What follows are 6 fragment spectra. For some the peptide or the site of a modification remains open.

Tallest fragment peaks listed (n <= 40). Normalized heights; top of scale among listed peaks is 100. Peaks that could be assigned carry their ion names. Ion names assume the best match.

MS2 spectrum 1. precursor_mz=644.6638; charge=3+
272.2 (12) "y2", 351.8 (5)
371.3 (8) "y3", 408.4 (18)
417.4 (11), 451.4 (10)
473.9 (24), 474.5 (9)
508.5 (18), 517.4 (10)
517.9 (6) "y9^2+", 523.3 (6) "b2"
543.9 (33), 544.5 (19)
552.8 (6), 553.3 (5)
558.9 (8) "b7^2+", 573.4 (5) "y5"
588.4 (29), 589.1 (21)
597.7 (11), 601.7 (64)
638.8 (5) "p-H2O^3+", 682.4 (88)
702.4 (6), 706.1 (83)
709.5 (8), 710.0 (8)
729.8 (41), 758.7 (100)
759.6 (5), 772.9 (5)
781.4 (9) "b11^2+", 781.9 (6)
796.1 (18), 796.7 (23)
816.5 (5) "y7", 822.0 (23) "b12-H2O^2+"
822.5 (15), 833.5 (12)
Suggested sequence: (tmtpro)-FAFVEFADQN(deam)SVPR
Confidence in the match: very weak, 30%

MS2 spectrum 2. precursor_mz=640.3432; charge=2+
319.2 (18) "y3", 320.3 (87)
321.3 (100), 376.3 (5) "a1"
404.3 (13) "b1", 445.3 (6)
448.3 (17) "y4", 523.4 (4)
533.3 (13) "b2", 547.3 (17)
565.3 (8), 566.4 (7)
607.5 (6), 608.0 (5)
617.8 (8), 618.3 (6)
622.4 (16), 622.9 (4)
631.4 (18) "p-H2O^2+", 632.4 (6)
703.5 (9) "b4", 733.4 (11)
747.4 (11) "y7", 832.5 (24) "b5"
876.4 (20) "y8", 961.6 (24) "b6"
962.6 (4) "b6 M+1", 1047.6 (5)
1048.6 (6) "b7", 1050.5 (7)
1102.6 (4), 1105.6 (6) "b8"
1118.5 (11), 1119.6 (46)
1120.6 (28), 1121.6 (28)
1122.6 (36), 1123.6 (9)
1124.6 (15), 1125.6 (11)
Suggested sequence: (tmtpro)-VEVAEESGR
Confidence in the match: very strong, 99%
Organism: Homo sapiens; Stretches of unproven order: V3-A4

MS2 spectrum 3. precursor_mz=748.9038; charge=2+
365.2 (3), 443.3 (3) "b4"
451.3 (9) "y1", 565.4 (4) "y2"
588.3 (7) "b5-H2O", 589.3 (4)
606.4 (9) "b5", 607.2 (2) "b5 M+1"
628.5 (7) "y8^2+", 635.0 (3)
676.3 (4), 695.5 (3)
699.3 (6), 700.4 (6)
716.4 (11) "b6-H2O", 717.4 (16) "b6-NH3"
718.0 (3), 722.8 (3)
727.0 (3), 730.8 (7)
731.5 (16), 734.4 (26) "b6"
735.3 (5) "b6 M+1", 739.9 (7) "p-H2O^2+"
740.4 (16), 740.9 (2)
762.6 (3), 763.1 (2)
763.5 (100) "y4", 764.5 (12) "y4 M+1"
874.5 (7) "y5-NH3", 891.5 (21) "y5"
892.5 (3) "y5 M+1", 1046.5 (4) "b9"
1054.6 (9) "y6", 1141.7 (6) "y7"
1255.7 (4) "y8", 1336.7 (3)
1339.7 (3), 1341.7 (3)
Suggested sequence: LQNSYQPTNK(tmtpro)
Confidence in the match: very strong, 99%
Organism: Homo sapiens; Stretches of unproven order: L1-Q2, P7-T8

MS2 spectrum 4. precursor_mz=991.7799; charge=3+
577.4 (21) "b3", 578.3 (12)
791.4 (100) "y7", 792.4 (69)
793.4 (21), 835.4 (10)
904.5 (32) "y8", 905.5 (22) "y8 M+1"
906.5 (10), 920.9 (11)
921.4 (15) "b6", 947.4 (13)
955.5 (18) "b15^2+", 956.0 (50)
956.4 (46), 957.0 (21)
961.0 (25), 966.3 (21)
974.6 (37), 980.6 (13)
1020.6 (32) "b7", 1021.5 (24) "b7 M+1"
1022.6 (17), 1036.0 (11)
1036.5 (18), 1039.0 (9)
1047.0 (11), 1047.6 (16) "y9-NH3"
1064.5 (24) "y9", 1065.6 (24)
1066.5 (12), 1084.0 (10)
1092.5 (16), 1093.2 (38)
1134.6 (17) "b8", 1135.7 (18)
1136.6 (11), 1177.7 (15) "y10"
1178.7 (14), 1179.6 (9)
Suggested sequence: (tmtpro)-GTNPC(cam)SVNN(deam)GDC(cam)SQLC(cam)LPTSETTR
Confidence in the match: weak, 55%
Close rivals: (tmtpro)-GTN(deam)PC(cam)SVNNGDC(cam)SQLC(cam)LPTSETTR, very weak, 15%; (tmtpro)-GTNPC(cam)SVN(deam)NGDC(cam)SQLC(cam)LPTSETTR, very weak, 10%
Organism: Homo sapiens

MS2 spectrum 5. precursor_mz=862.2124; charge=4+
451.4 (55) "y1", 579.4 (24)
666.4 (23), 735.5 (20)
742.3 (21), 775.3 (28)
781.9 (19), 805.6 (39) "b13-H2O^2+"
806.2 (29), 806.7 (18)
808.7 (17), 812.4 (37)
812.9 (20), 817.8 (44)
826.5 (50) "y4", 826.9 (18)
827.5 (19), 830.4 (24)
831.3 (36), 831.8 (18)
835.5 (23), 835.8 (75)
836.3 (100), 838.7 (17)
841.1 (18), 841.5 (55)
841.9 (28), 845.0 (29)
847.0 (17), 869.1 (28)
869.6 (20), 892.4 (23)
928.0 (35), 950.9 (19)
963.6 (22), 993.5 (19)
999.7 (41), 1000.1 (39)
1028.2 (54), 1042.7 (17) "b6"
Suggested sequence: (tmtpro)-TIIHC(cam)LNGGGRSGMFC(cam)AIGIVVEM(ox)VK(tmtpro) with an M+2 precursor
Confidence in the match: very weak, 35%

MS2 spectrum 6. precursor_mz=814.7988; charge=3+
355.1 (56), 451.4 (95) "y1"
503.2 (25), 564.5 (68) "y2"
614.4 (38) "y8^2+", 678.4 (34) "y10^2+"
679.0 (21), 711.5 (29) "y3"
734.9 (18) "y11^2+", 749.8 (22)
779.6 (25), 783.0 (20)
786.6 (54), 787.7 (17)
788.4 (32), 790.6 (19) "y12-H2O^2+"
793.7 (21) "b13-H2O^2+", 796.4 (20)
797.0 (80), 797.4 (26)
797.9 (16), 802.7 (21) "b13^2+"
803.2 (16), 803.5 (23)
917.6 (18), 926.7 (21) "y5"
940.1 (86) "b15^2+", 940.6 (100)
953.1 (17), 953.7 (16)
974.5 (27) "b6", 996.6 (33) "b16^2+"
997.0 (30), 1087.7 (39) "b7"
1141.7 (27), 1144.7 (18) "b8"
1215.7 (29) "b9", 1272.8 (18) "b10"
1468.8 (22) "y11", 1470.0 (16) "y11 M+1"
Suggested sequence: (tmtpro)-IQAIN(deam)EIGAGPFSQFIK(tmtpro)
Confidence in the match: strong, 85%
Close rivals: (tmtpro)-IQ(deam)AINEIGAGPFSQFIK(tmtpro), very weak, 10%
Organism: Homo sapiens; Stretches of unproven order: I1-E6, P11-F12

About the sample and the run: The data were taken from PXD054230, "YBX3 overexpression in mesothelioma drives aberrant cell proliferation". The origin of the sample is Homo sapiens. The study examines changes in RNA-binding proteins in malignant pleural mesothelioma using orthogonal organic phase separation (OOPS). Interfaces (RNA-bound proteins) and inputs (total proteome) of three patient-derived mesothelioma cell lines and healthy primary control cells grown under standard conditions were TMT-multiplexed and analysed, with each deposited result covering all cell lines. OOPS (AGPC phase partition) interfaces and inputs solubilised in RapiGest, reduced, alkylated, trypsin digested, TMTpro labelled, high-pH reverse-phase fractionated; nano-LC C18 on Orbitrap Eclipse, DDA with TMT MS2/MS3. Sample details: material: cultured cells; extract: OOPS interface (RNA-bound proteins); mixed conditions: mesothelioma patient-derived cell lines 7T, 8T, 13T and healthy primary control cells. Protein digestion was performed with trypsin. The spectra were recorded with CID fragmentation. The fragment scans are low resolution (about ±0.5 m/z).